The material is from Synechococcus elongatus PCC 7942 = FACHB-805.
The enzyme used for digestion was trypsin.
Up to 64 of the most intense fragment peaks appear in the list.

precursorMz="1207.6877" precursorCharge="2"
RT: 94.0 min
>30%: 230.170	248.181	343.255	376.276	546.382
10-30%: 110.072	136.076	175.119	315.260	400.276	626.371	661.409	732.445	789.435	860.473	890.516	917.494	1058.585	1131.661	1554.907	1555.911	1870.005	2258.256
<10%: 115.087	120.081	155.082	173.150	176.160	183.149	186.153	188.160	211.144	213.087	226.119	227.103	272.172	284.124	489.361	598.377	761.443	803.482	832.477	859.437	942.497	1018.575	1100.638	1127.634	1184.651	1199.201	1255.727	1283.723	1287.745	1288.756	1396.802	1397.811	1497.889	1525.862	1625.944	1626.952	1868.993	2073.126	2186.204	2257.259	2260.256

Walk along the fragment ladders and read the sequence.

Neutral mass 2413.361 Da (precursor m/z 1207.6877, 2+).

We read the y series from the C-terminus, starting from water plus a proton (19.018):
y1 376.276: +357.258 = K(+229.16)
y2 489.361: +113.085 = L/I
y3 546.382: +57.021 = G
y4 661.409: +115.027 = D
y5 732.445: +71.036 = A
y6 803.482: +71.037 = A
y7 890.516: +87.034 = S
y8 1018.575: +128.059 = Q
y9 1131.661: +113.086 = L/I
y? 1287.745: +156.084 = a gap that could be R, or G + V
y? 1497.889: +210.144 = a gap that could be L/I + P
y? 1554.907: +57.018 = G
y? 1625.944: +71.037 = A
What is left from the last y ion to MH+: 788.42 = an unassigned stretch

In the b series, reading runs from the N-terminus and begins at a proton (1.007):
b1 343.255: +342.248 = L/I with the terminal +229.16
b2 400.276: +57.021 = G
b4 626.371: +226.095 = a gap that could be E + P
b5 789.435: +163.064 = Y
b6 860.473: +71.038 = A
b7 917.494: +57.021 = G
b9 1127.634: +210.140 = a gap that could be L/I + P
b10 1184.651: +57.017 = G
b11 1283.723: +99.072 = V
b12 1396.802: +113.079 = L/I
b? 1868.993: +472.191 = an unassigned stretch
End of the b ladder to MH+ - H2O: 527.36 = an unassigned stretch

The steps fix [TMT6plex]-LG{226.095}YAG{210.140}GVLQSAADGLK[TMT6plex], where a mass stands for residues that they leave open. Any L could be I.

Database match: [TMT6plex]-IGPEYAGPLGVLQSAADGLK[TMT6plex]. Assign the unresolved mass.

PE weighs 226.095, for the gap of 226.095.
PL weighs 210.137, for the gap of 210.140.
Total: 2413.362 Da calculated, 2413.361 Da from the precursor.

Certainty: 99%
Peak assignments: imm(Y) = 136.08, internal GP = 155.08, internal PL-CO = 183.15, internal PL = 211.14, internal AGP = 226.12, internal PE = 227.10, intact tag = 230.17, internal GPE = 284.12, a1 = 315.26, b1 = 343.26, y1 = 376.28, b2 = 400.28, y2 = 489.36, y3 = 546.38, a4 = 598.38, b4 = 626.37, y4 = 661.41, y5 = 732.45, a5 = 761.44, b5 = 789.44, y6 = 803.48, a6 = 832.48, b6 = 860.47, y7 = 890.52, b7 = 917.49, y8 = 1018.58, b9 = 1127.63, y9 = 1131.66, b10 = 1184.65, a11 = 1255.73, b11 = 1283.72, y11 = 1287.75, y11 iso1 = 1288.76, b12 = 1396.80, b12 iso1 = 1397.81, y13 = 1497.89, y14 = 1554.91, y14 iso1 = 1555.91, y15 = 1625.94, y15 iso1 = 1626.95, b17 = 1868.99